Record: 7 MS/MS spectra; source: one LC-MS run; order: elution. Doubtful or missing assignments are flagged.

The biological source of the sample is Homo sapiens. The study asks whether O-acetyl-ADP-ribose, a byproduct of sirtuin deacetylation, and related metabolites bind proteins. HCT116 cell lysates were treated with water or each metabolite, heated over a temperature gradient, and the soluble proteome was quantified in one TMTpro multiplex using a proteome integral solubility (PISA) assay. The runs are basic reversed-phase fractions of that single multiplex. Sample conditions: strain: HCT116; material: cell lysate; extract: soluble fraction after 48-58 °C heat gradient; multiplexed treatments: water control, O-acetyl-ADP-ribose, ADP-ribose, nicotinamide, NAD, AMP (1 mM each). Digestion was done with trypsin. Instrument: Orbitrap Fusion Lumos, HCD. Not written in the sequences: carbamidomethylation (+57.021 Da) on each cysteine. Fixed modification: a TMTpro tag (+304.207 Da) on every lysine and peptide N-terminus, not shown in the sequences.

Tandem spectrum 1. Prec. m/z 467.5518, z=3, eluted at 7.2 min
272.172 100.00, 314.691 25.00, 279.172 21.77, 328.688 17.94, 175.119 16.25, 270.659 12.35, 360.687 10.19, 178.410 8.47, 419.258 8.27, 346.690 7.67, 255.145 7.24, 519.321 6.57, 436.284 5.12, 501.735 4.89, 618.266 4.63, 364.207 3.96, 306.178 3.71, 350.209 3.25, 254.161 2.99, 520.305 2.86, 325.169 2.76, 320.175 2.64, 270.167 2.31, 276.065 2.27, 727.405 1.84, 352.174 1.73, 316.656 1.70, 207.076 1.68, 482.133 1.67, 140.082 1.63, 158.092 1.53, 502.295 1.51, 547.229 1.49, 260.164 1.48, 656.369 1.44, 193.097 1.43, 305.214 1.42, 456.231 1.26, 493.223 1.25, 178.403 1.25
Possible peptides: no peptide assigned

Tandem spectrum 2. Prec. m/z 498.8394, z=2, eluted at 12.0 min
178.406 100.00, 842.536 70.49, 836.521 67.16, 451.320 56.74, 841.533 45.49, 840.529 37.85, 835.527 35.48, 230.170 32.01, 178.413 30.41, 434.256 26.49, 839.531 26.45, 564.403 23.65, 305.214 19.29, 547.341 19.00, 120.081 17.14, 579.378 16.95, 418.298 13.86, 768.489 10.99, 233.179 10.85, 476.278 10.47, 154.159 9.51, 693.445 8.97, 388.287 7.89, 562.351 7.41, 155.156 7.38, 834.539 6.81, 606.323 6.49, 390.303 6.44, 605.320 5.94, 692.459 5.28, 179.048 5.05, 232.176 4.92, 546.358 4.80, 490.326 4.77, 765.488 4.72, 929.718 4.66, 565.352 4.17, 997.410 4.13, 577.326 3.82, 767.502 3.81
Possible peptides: no peptide assigned

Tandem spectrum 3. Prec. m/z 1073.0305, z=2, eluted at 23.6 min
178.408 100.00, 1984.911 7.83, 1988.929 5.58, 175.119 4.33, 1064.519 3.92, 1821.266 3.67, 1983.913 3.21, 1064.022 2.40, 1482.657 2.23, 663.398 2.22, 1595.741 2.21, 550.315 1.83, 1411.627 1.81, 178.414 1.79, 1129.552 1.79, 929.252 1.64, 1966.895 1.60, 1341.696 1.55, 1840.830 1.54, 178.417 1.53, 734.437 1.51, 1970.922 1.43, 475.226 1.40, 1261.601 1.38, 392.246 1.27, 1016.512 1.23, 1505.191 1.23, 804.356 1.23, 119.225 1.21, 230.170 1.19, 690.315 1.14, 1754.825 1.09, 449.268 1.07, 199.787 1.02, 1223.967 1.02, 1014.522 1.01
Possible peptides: unassigned

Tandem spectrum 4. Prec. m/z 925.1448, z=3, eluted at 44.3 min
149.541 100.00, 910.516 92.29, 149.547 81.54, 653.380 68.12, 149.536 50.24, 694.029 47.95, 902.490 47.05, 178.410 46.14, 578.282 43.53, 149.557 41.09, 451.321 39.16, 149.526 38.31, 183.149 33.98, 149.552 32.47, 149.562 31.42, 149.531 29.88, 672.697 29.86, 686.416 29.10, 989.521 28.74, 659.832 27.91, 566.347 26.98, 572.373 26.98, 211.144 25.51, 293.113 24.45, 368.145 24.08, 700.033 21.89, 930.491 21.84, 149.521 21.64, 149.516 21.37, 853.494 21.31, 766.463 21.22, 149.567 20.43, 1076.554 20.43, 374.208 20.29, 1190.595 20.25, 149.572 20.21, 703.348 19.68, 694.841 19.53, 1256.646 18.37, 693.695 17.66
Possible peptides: unknown

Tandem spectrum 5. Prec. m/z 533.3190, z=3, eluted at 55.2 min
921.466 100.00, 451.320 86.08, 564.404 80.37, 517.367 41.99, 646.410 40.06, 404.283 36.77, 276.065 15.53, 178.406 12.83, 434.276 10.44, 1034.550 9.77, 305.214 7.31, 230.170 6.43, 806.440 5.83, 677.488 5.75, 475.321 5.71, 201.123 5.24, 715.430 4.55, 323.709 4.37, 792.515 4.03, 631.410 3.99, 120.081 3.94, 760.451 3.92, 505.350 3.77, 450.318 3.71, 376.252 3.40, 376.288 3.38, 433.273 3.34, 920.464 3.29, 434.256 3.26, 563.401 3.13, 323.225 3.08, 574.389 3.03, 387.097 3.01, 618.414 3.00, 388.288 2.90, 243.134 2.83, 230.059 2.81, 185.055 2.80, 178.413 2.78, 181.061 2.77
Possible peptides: {"VLECDIIK": 0.95}
Annotation: 921.47: b5 | 451.32: y1 | 564.40: y2 | 517.37: b2 | 646.41: b3 | 404.28: b1 | 276.07: int. CD | 1034.55: b6 | 305.21: whole tag | 806.44: b4 | 677.49: y3 | 792.52: y4 | 376.29: a1 | 618.41: a3 | 243.13: int. LE

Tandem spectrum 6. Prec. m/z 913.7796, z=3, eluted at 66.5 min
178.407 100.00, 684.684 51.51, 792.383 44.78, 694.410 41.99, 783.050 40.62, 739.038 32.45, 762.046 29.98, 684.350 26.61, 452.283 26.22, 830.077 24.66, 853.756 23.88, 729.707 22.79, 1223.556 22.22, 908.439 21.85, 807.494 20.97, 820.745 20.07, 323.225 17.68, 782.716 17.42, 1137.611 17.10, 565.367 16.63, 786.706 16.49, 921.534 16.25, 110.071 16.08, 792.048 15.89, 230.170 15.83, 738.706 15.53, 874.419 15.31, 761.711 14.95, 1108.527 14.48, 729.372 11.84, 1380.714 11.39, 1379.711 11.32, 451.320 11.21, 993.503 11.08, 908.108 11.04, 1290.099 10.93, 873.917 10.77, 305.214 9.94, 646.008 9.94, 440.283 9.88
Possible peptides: no confident match

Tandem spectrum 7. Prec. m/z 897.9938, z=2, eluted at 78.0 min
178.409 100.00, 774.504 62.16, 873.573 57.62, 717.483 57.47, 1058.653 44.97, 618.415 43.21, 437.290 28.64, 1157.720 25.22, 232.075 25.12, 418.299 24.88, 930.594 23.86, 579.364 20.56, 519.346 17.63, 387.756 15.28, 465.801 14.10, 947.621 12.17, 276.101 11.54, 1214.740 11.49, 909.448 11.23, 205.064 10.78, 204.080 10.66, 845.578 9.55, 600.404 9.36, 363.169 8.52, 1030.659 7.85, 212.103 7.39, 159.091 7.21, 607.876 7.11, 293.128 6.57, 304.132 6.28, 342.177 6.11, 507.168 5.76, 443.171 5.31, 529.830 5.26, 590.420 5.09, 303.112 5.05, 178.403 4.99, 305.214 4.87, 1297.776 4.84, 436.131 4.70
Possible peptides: {"LVVTGRAGWMGMGR": 0.25}
Annotation: 774.50: b5 | 717.48: b4 | 1058.65: b8 | 418.30: b1 | 930.59: b6 | 1030.66: a8 | 159.09: immonium W | 529.83: b8(2+) | 305.21: whole tag